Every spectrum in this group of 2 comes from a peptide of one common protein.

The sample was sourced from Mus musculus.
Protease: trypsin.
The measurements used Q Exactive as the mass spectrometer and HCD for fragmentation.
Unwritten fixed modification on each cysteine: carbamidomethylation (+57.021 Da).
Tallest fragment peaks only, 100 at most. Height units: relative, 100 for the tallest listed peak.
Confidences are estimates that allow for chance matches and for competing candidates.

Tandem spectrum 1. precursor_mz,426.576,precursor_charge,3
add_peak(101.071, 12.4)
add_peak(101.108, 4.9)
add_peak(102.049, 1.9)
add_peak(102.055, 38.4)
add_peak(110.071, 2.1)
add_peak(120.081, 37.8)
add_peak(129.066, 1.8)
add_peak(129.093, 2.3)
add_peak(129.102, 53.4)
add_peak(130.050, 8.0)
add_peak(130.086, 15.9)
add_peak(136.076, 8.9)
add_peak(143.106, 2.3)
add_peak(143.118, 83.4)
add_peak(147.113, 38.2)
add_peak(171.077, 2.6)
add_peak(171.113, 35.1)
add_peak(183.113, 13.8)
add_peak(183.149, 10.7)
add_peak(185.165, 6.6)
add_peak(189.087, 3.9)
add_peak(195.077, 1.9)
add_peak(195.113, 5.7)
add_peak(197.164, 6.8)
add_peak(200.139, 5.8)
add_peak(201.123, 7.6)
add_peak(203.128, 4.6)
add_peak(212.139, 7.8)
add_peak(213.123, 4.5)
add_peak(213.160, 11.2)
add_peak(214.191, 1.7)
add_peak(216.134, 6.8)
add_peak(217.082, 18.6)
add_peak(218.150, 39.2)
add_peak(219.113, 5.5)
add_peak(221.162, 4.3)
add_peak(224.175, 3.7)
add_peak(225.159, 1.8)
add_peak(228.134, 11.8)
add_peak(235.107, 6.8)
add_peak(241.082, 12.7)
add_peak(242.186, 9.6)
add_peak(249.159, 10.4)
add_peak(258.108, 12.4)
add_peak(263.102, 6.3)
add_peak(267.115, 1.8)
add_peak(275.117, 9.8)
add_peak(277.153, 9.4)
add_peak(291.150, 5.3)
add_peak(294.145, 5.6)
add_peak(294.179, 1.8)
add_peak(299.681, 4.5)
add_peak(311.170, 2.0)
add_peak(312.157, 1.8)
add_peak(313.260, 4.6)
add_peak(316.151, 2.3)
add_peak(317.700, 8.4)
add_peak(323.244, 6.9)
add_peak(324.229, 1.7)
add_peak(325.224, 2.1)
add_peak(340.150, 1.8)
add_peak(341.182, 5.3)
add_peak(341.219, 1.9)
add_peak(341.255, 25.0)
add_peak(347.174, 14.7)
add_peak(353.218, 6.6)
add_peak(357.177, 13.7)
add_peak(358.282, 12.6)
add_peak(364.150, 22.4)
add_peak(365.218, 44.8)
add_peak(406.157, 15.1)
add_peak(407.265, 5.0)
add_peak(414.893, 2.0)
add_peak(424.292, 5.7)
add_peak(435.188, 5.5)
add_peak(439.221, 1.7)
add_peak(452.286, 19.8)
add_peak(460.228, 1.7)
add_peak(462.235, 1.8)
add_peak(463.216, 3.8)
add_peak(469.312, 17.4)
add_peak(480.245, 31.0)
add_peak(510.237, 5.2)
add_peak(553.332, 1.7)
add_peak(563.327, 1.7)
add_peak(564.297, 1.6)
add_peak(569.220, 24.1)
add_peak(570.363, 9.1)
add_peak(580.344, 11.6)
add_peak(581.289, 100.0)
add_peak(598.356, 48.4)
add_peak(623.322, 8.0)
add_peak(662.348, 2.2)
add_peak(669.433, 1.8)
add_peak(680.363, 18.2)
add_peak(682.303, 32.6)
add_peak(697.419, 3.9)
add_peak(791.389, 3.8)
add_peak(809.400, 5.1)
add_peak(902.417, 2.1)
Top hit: KLVQEVTDFAK (0.99)
Ions assigned: 581.289 [y5], 129.102 [y1-H2O], 598.356 [b5], 365.218 [y3], 218.150 [y2], 102.055 [immonium E], 147.113 [y1], 120.081 [immonium F], 480.245 [y4], 341.255 [b3], 364.150 [int TDF], 452.286 [b4-NH3], 217.082 [int TD], 680.363 [y6], 469.312 [b4], 130.086 [y1-NH3], 183.113 [y3²⁺], 357.177 [int VQE], 101.071 [immonium Q], 258.108 [int QE], 228.134 [int VQ], 580.344 [b5-H2O], 213.160 [int LV], 242.186 [b2], 570.363 [a5], 201.123 [y2-NH3], 323.244 [b3-H2O], 235.107 [int DF-CO], 185.165 [int LV-CO], 263.102 [int DF], 200.139 [y2-H2O], 219.113 [int FA], 435.188 [int TDFA], 291.150 [y5²⁺], 809.400 [y7], 101.108 [a1], 313.260 [a3], 299.681 [b5²⁺], 697.419 [b6], 189.087 [int TD-CO], 463.216 [y4-NH3], 791.389 [y7-H2O], 224.175 [b2-H2O], 316.151 [int VTD], 662.348 [y6-H2O], 341.219 [int LVQ], 462.235 [y4-H2O], 669.433 [a6], 225.159 [b2-NH3], 324.229 [b3-NH3], 214.191 [a2], 460.228 [y8-H2O²⁺]

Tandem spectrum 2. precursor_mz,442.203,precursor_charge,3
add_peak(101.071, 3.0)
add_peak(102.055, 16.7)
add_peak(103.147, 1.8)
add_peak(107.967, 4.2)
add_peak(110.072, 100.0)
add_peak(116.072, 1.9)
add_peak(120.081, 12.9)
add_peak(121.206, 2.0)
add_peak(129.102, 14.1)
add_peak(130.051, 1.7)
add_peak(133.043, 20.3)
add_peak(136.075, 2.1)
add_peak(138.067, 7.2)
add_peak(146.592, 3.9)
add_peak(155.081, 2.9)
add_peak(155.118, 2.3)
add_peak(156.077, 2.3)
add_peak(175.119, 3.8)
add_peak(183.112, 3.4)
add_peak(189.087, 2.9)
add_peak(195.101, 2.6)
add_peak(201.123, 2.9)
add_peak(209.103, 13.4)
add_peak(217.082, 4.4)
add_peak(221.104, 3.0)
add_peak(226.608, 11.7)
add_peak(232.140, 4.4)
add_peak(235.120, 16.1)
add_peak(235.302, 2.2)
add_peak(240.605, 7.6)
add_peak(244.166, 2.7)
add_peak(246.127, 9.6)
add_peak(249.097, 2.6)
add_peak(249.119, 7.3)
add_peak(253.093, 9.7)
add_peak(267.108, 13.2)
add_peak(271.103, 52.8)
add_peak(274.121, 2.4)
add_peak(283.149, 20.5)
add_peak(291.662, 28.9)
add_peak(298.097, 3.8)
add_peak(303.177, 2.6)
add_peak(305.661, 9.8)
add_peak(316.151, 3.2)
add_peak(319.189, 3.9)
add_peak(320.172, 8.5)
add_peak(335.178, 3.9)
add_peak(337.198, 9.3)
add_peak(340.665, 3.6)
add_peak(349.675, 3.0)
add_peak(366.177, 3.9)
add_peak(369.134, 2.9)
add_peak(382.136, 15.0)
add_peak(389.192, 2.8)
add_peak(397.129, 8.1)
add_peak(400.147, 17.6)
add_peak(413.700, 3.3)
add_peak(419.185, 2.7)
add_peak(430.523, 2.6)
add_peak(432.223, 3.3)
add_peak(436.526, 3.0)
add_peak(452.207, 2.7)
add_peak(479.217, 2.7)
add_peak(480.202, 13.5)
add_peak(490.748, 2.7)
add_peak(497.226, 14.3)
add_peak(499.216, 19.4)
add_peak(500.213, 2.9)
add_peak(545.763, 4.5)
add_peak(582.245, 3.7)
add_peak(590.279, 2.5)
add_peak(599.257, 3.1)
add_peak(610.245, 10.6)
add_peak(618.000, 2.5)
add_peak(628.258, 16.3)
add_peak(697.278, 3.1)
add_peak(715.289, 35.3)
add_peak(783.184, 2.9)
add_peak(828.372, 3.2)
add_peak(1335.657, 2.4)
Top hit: KAHCLSEVEHD (0.99)
Ions assigned: 110.072 [immonium H], 271.103 [y2], 715.289 [y6], 133.043 [immonium C(cam)], 499.216 [y4], 400.147 [y3], 102.055 [immonium E], 628.258 [y5], 382.136 [y3-H2O], 497.226 [b4], 480.202 [b4-NH3], 209.103 [int AH], 267.108 [int EH], 610.245 [y5-H2O], 305.661 [b5²⁺], 253.093 [y2-H2O], 246.127 [int CL-CO], 337.198 [b3], 320.172 [b3-NH3], 240.605 [b4-NH3²⁺], 249.119 [b4²⁺], 217.082 [int SE], 319.189 [b3-H2O], 366.177 [int VEH], 298.097 [int HC], 340.665 [b6-NH3²⁺], 183.112 [b2-NH3], 413.700 [b7²⁺], 828.372 [y7], 316.151 [int SEV], 697.278 [y6-H2O], 436.526 [p-NH3³⁺], 369.134 [int AHC], 189.087 [int SE-CO], 201.123 [int LS], 479.217 [b4-H2O], 249.097 [int EH-H2O], 274.121 [int CL]

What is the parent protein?
Albumin (Alb, P07724).

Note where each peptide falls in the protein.
KLVQEVTDFAK (65-75), KAHCLSEVEHD (310-320).

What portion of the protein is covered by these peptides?
22 of 608 residues covered (4%).